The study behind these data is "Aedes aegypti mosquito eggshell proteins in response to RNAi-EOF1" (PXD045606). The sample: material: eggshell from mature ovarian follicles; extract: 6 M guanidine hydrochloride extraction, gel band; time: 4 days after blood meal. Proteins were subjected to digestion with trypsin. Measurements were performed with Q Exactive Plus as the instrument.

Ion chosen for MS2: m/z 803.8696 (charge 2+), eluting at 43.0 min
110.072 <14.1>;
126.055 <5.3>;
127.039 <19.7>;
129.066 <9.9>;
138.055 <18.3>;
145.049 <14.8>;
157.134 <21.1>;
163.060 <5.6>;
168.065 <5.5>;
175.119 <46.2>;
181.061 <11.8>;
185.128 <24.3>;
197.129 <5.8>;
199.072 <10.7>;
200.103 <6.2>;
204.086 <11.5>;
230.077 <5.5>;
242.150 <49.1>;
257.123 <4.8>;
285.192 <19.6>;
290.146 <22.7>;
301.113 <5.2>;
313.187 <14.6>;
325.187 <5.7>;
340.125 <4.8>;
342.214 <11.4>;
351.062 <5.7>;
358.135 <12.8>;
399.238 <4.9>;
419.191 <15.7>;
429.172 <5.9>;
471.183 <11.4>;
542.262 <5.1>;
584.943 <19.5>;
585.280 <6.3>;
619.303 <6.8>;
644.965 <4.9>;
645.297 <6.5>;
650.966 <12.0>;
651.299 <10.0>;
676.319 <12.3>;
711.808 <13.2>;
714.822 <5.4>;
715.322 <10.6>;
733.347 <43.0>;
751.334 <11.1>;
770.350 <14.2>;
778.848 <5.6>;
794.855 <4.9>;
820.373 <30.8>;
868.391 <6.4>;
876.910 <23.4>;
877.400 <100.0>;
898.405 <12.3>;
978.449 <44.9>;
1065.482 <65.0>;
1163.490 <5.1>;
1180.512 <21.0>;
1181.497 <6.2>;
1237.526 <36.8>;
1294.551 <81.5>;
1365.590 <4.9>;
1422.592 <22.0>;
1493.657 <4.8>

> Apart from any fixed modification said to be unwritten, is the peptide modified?
No modification to report.

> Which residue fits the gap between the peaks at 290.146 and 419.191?
The distance between the peaks is 129.045, which fits the residue mass of glutamate (E), 129.043.

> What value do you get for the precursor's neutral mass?
Subtract 1.00728 from the m/z and multiply the result by 2: 1605.725 Da.

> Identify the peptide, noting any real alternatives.
LAGAGGDSTGSGGSLEDR (99%)

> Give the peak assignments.
175.119 y(1)
290.146 y(2)
419.191 y(3)
619.303 y(5)
676.319 y(6)
733.347 y(7)
820.373 y(8)
877.400 y(9)
978.449 y(10)
1065.482 y(11)
1180.512 y(12)
1237.526 y(13)
1294.551 y(14)
1365.590 y(15)
711.808 y(16)++
1493.657 y(17)
185.128 b(2)
242.150 b(3)
313.187 b(4)
542.262 b(7)
1163.490 y(12)-NH3
157.134 a(2)
285.192 a(4)
794.855 precursor-H2O++
129.066 internal AG
200.103 internal AGA
230.077 internal GGD
257.123 internal AGAG
301.113 internal AGGD

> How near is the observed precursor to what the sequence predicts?
Error in ppm: +1.0 (calculated m/z 803.8688).

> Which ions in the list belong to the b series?
b2, b3, b4 and b7.